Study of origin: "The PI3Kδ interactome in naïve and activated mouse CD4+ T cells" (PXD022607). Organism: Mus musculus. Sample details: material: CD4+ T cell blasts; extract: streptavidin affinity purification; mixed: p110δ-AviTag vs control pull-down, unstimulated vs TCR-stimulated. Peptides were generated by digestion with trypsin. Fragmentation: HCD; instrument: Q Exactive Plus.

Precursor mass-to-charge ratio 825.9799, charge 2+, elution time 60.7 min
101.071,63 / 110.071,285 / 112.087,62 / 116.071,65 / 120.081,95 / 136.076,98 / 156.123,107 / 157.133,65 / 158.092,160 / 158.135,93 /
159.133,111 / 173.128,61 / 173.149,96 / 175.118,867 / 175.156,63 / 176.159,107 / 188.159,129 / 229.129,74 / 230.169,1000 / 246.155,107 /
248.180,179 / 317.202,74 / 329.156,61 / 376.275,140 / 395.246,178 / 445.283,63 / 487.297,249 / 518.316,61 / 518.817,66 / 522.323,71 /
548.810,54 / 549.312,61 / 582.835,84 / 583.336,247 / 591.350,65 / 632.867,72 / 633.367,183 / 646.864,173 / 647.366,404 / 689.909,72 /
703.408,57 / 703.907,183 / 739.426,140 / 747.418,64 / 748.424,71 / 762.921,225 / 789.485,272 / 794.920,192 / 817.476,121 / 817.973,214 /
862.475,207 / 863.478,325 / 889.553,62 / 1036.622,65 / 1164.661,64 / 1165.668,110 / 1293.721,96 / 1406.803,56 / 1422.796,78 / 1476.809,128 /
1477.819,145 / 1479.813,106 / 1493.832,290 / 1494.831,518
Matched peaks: 175.118 (y1 +R), 246.155 (y2 +A), 487.297 (y4 +QL), 862.475 (y7 +VFE), 317.202 (b1 +[+229.1629]-S), 789.485 (b3 +K[+229.1629]D), 518.316 (b5(2+) +VF), 1164.661 (b6 +E), 582.835 (b6(2+)), 646.864 (b7(2+) +Q), 703.408 (b8(2+) +L), 158.092 (y1-NH3), 229.129 (y2-NH3), 101.071 (immonium Q), 112.087 (immonium R-NH3), 120.081 (immonium F), 230.169 (tag ion), 518.817 (b5(2+)+i)
Likeliest peptide: [+229.1629]-SK[+229.1629]DVFEQLAR (confidence 99%)
Mods: a TMT 6/10/11-plex tag on the N-terminus and a TMT 6/10/11-plex tag on K2 | Chemical formula: C68[13C]8H125N17[15N]2O21 | Precursor mass error: -3.3 ppm | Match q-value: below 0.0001 | Precursor neutral mass: 1649.945 Da | Residues whose order the peaks leave open: K2-D3, V4-F5